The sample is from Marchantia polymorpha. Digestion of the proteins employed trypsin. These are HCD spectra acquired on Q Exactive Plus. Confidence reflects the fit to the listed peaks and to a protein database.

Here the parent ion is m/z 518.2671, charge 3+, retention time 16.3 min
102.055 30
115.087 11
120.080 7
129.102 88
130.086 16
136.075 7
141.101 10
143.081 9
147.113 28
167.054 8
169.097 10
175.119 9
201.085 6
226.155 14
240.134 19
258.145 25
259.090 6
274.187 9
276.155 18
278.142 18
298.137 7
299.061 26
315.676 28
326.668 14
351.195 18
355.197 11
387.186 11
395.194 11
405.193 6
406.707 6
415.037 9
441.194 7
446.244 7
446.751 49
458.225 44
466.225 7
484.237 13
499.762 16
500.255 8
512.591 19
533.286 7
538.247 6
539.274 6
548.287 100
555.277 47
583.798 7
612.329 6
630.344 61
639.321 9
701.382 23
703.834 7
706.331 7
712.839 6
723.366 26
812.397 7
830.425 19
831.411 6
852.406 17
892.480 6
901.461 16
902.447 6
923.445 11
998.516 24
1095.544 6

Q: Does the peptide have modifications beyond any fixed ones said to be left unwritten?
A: No, none to report.

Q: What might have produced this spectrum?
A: KEEAPPAEAPKEEK (almost certain, 99%)

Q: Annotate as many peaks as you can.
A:
147.11	y1
276.16	y2
405.19	y3
533.29	y4
630.34	y5
315.68	y5++
701.38	y6
351.20	y6++
830.43	y7
901.46	y8
998.52	y9
499.76	y9++
548.29	y10++
258.15	b2
387.19	b3
458.23	b4
555.28	b5
278.14	b5++
326.67	b6++
723.37	b7
852.41	b8
923.45	b9
639.32	b12++
129.10	y1-H2O
130.09	y1-NH3
612.33	y5-H2O
406.71	y7-H2O++
240.13	b2-H2O
441.19	b4-NH3
538.25	b5-NH3
512.59	prec-NH3+++
141.10	internal-AP-CO
169.10	internal-AP
201.09	internal-EA
226.16	internal-PK
259.09	internal-EE
298.14	internal-EAP
355.20	internal-PKE
395.19	internal-EAPP
466.23	internal-PPAEA
484.24	internal-PKEE
102.06	immonium E

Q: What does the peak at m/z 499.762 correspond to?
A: At m/z 499.762: y9++, corresponding to the last 9 residues (PAEAPKEEK), charge 2+.

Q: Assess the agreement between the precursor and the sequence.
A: By calculation the m/z is 518.2666, which means an error of +0.9 ppm.